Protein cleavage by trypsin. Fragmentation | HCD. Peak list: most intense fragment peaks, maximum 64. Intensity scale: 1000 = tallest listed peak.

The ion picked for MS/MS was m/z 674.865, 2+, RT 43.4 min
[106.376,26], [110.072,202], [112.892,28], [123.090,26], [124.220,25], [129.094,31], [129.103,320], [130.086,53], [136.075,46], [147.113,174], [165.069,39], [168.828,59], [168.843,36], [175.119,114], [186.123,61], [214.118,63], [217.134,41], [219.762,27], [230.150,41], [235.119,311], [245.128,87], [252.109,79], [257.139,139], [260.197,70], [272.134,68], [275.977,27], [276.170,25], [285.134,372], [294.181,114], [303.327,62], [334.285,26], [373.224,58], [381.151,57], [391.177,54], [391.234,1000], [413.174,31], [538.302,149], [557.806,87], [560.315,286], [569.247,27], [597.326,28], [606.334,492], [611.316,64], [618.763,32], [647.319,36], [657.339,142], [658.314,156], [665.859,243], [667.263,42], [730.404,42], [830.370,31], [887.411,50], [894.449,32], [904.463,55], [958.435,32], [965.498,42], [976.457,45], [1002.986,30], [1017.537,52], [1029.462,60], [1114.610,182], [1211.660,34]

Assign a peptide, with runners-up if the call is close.
HPPISSPSNATLK
ID confidence: almost certain
Could also be: -

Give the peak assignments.
147.113	y1+
260.197	y2+
730.404	y7+
904.463	y9+
1114.610	y11+
557.806	y11++
1211.660	y12+
606.334	y12++
235.119	b2+
129.103	y1-H2O+
130.086	y1-NH3+
597.326	y12-H2O++
665.859	precursor-H2O++
110.072	imm(H)